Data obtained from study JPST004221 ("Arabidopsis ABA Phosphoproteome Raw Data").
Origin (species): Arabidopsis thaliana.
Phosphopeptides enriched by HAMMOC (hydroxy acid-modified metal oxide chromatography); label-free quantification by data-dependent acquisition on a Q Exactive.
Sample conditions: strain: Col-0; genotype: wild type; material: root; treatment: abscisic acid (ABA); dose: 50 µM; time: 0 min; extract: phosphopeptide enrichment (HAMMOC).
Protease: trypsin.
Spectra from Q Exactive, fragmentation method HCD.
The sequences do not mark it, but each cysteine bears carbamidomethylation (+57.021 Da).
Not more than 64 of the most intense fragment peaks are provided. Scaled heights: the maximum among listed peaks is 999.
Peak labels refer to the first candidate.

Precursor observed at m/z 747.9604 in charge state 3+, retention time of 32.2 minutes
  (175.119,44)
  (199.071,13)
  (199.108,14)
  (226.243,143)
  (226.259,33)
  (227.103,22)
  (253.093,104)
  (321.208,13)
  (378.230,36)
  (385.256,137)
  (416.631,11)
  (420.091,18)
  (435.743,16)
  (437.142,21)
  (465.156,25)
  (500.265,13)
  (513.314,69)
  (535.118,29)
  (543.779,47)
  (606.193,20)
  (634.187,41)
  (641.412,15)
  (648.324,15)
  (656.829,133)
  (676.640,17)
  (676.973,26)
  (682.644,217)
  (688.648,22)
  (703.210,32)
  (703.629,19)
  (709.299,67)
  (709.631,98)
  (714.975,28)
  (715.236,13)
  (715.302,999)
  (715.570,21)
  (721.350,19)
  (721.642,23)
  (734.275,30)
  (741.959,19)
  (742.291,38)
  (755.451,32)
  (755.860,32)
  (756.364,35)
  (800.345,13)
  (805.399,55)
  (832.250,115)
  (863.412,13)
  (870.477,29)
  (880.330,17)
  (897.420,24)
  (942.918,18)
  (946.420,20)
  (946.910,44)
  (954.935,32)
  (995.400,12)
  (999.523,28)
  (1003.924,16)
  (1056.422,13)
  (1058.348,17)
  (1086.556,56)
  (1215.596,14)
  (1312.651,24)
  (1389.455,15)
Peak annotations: 175.119 = y1, 385.256 = y3, 513.314 = y4, 641.412 = y5, 321.208 = y5 2+, 755.451 = y6, 378.230 = y6 2+, 870.477 = y7, 435.743 = y7 2+, 999.523 = y8, 500.265 = y8 2+, 1086.556 = y9, 543.779 = y9 2+, 1215.596 = y10, 1312.651 = y11, 656.829 = y11 2+, 721.350 = y12 2+, 995.400 = y16 2+, 253.093 = b2, 420.091 = b3, 535.118 = b4, 634.187 = b5, 755.860 = y13-H3PO4 2+, 805.399 = y14-H3PO4 2+, 1003.924 = y17-H3PO4 2+, 437.142 = b4-H3PO4, 703.210 = b6-H3PO4, 832.250 = b7-H3PO4, 416.631 = b7-H3PO4 2+, 465.156 = b8-H3PO4 2+, 1058.348 = b9-H3PO4, 1389.455 = b12-H3PO4, 880.330 = b15-H3PO4 2+, 606.193 = a5, 715.302 = p-H3PO4 3+, 741.959 = p-H2O 3+, 742.291 = p-NH3 3+, 199.108 = internal EP-CO, 227.103 = internal EP, 756.364 = y13-H3PO4 2+ M+1
Peptide matches:
#1 HDS(ph)DVS(ph)EPESEDNKQPLR (0.99)
Chemical formula: C84H134N26O42P2
Intensity explained: 72%
Cleavages seen: 15 of 17
Precursor neutral mass: 2240.859 Da